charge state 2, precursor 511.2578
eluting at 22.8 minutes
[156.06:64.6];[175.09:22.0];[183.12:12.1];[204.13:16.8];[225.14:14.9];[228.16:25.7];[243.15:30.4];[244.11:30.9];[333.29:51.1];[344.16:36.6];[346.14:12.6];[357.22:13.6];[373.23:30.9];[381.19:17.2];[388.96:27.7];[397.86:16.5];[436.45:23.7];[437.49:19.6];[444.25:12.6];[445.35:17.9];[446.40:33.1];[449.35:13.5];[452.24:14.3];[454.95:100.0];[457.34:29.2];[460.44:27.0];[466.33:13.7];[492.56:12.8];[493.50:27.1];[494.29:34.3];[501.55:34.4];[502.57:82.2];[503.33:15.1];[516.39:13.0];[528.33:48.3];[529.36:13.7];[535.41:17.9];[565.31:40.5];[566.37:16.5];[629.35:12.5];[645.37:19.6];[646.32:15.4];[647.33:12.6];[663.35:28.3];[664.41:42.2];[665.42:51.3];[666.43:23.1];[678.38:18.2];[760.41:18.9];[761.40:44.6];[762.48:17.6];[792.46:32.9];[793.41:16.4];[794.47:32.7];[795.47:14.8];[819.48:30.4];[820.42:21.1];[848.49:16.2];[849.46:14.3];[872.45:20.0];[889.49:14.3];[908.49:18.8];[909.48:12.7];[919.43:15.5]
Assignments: 156.06 y1 +H, 243.15 y2 +S, 344.16 y3 +T, 457.34 y4 +I, 528.33 y5 +A, 665.42 y6 +H, 333.29 y6^2, 794.47 y7 +E, 397.86 y7^2, 908.49 y8 +N, 454.95 y8^2, 228.16 b2 +IN, 357.22 b3 +E, 494.29 b4 +H, 565.31 b5 +A, 678.38 b6 +I, 225.14 y2-18, 761.40 b7-18, 848.49 b8-18, 502.57 precursor-18^2, 529.36 y5 13C, 566.37 b5 13C, 666.43 y6 13C, 762.48 b7-18 13C, 795.47 y7 13C, 909.48 y8 13C
Putative peptide: INEHAITSH
Confidence: almost certain, 99%
Precursor neutral mass: 1020.501 Da
Order taken from the database: none

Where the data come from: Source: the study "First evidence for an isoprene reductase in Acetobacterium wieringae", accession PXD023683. Sample conditions: organism: enrichment culture (Acetobacterium wieringae and Comamonas sp.); material: cells; medium: H2/bicarbonate minimal medium; treatment: no isoprene; time: 10 days. Digestion of the proteins employed trypsin. Measured on Orbitrap Fusion Lumos (HCD). MS2 resolution: low (0.5 m/z tolerance).